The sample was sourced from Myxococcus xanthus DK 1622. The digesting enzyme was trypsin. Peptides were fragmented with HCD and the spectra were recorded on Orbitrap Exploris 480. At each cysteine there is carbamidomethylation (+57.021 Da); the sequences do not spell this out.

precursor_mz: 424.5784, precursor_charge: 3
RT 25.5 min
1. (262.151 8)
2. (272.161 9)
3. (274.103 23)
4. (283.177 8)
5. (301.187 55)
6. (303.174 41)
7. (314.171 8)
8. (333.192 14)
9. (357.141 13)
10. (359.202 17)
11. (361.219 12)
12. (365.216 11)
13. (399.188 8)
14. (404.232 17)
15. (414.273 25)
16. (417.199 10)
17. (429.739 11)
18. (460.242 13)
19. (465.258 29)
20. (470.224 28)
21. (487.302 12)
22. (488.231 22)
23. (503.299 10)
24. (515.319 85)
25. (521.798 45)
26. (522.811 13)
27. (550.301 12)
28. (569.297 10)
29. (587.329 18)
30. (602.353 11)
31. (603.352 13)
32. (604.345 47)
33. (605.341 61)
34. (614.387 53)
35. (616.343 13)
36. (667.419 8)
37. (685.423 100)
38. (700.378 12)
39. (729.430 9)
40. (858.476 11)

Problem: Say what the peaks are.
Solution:
mz,ion
301.187,y3
414.273,y4
515.319,y5
614.387,y6
685.423,y7
417.199,b4
488.231,b5
283.177,y3-H2O
667.419,y7-H2O
399.188,b4-H2O
470.224,b5-H2O
569.297,b6-H2O
460.242,a5
272.161,int. AVT
274.103,int. SDA

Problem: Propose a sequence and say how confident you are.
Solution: TLSDAVAVTLGPK
Chance of being right: 99%

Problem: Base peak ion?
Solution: Peak at m/z 685.423, assigned y7: the last 7 residues (AVTLGPK), charge 1+.

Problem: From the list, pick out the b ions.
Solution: b4 and b5.